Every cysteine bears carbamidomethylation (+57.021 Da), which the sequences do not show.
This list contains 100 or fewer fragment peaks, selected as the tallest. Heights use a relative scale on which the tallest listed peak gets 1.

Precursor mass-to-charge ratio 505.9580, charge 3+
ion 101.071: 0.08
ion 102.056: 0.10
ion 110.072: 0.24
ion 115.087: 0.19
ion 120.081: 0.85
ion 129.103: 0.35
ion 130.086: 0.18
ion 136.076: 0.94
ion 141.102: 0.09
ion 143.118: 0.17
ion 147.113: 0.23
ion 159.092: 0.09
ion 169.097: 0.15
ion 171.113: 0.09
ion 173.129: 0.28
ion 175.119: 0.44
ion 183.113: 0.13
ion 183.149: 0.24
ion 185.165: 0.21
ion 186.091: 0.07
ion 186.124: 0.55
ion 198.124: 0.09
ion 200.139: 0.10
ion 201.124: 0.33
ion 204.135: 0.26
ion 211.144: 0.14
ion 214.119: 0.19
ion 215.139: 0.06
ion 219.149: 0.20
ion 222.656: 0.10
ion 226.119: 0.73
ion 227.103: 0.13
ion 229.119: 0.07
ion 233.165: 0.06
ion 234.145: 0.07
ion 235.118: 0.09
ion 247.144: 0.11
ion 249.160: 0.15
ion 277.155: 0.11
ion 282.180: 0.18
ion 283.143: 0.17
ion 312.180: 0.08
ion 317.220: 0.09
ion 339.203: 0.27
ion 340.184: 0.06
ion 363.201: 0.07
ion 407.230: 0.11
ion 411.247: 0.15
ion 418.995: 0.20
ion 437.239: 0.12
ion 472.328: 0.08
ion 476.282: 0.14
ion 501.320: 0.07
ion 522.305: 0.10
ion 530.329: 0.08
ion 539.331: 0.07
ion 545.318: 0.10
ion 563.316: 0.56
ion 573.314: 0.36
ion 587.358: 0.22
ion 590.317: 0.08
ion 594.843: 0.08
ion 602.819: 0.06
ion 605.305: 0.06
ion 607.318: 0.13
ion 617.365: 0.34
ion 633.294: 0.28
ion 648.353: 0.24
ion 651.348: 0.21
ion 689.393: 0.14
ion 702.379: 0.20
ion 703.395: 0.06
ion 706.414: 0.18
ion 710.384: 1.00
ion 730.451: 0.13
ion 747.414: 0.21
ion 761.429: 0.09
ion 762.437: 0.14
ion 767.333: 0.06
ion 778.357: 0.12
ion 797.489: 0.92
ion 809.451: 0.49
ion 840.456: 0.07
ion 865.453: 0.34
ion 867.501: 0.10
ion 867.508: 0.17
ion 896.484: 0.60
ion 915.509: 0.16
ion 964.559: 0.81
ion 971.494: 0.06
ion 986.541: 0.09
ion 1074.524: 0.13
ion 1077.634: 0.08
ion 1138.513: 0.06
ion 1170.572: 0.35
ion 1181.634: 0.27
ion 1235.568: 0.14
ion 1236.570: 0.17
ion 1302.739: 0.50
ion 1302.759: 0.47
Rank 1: GGVPQLPHLSAAALGK
Conf.: 99%
Mods: none | Molecular formula: C68H114N20O19 | Precursor error: -3.1 ppm | Explained intensity: 26% | Bonds covered: 10 of 15 | Source protein: Uncharacterized protein (Tb11.01.4650, Q382M8) | Position in protein: 18-33 | Measured neutral mass: 1514.852 Da | Order taken from the database: G1-V3, P4-Q5
Annotation:
mz,ion
101.071,Imm-Q
110.072,Imm-H
129.103,y1-18
130.086,y1-17
147.113,y1
186.124,a3
204.135,y2
214.119,b3
317.220,y3
339.203,PQL internal
530.329,y6
539.331,y11^2+
573.314,PQLPH internal
594.843,y12-17^2+
617.365,y7
648.353,b14-17^2+
730.451,y8
867.508,y9
964.559,y10
986.541,b10
1077.634,y11
1181.634,b13-18
1302.759,y13

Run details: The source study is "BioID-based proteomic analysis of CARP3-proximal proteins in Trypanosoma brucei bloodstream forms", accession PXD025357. Species sampled: Trypanosoma brucei. Sample details: material: cells; time: bloodstream form. The proteins underwent trypsin digestion. These spectra were measured on Q Exactive. Fragment peaks have been charge-reduced to 1+ wherever their charge could be determined.